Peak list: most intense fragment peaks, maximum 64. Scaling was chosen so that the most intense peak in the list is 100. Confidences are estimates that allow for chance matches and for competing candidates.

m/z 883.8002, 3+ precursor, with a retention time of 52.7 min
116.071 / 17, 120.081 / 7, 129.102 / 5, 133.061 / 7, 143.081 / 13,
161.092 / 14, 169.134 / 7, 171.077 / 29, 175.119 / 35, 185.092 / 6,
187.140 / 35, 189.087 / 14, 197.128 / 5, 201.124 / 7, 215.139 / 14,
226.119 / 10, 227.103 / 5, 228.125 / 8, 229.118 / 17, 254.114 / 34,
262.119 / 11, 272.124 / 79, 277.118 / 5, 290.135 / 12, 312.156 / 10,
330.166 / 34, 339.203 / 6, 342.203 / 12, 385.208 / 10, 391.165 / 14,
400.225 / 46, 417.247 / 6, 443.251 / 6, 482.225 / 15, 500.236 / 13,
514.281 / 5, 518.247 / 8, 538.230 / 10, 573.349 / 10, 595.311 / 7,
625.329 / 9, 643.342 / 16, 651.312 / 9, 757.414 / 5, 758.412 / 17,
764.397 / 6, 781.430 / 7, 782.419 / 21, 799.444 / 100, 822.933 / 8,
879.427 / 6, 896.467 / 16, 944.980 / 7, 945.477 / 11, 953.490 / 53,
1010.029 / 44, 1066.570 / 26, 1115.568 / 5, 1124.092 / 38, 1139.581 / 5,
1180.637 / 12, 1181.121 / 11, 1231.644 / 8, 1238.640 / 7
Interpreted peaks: 175.119 y1 | 417.247 y3 | 573.349 y4 | 799.444 y6 | 400.225 y6++ | 514.281 y8++ | 758.412 y12++ | 822.933 y13++ | 896.467 y14++ | 953.490 y15++ | 1010.029 y16++ | 1066.570 y17++ | 1124.092 y18++ | 1180.637 y19++ | 189.087 b2 | 290.135 b3 | 518.247 b5 | 781.430 y6-H2O | 782.419 y6-NH3 | 1139.581 y9-NH3 | 1238.640 y10-NH3 | 944.980 y15-NH3++ | 1115.568 y18-NH3++ | 171.077 b2-H2O | 272.124 b3-H2O | 385.208 b4-H2O | 500.236 b5-H2O | 161.092 a2 | 197.128 internal TL-H2O | 201.124 internal LD-CO | 215.139 internal TL | 227.103 internal PE | 229.118 internal LD | 262.119 internal NF | 277.118 internal FE | 312.156 internal TLD-H2O | 330.166 internal TLD | 342.203 internal LDL | 391.165 internal NFE | 443.251 internal TLDL | 538.230 internal NFEF | 625.329 internal PERLE | 120.081 immonium F | 945.477 y15-NH3++ M+1
Rank 1: STTLDLINFEFIVEIDPERLER
Confidence: 99%
Formula: C119H189N29O39 | Calculated monoisotopic mass: 2648.3697 Da | Precursor mass error: +3.4 ppm | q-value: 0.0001 | From protein: DNA-directed RNA polymerase subunit Rpo1C (rpo1C, Q8U0M5) | Position in protein: 151-172 | Taxon: Pyrococcus furiosus | Precursor neutral mass: 2648.379 Da | Stretches of unproven order: S1-T2, F11-E14, I15-D16, P17-E18, L20-E21

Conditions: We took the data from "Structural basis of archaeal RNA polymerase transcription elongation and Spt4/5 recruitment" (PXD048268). Sample from Pyrococcus furiosus. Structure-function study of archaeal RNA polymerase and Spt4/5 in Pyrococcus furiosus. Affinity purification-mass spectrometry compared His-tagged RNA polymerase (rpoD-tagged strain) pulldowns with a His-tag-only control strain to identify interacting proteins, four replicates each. Experimental condition: material: His-tag affinity eluate from cell lysate; genotype: His-tagged rpoD (RNA polymerase subunit D); treatment: pulldown bait: His-tagged RNA polymerase; time: 12 hours growth; medium: half-strength SME with yeast extract, peptone, pyruvate; setting: 95 °C, anaerobic. The digest was prepared with trypsin. Source instrument: Q Exactive HF.